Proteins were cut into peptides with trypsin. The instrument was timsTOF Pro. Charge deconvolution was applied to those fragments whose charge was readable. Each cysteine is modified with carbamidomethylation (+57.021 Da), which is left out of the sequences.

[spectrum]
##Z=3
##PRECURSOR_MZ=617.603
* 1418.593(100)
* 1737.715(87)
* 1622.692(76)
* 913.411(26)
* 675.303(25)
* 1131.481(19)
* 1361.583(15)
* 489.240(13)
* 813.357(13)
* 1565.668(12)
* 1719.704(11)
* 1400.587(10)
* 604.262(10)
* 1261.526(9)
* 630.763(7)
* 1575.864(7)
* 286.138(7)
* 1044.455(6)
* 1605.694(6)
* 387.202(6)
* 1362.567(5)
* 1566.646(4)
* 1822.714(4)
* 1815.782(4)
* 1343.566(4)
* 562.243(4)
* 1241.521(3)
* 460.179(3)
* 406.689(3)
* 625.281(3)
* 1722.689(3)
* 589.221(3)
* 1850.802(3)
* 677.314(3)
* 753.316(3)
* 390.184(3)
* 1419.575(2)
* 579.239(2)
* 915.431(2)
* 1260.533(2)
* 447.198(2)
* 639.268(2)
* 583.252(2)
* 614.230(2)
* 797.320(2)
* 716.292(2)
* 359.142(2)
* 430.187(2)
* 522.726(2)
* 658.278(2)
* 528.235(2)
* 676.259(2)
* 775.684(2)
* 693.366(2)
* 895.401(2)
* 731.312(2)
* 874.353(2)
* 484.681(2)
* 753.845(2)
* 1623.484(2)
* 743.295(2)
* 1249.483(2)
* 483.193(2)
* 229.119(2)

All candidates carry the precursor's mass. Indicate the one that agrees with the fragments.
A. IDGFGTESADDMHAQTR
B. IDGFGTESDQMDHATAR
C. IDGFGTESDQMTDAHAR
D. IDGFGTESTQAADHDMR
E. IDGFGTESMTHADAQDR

IDGFGTESMTHADAQDR, candidate E.

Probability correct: 0.99
Matched peaks:
229.119: b2
286.138: b3
406.689: y7++
489.240: y4
522.726: y9++
604.262: y5
630.763: y11++
658.278: y6-NH3
675.303: y6
895.401: y8-H2O
913.411: y8
1044.455: y9
1131.481: y10
1260.533: y11
1343.566: y12-H2O
1361.583: y12
1362.567: b13
1400.587: y13-H2O
1418.593: y13
1565.668: y14
1622.692: y15
1719.704: y16-H2O
1737.715: y16
1850.802: precursor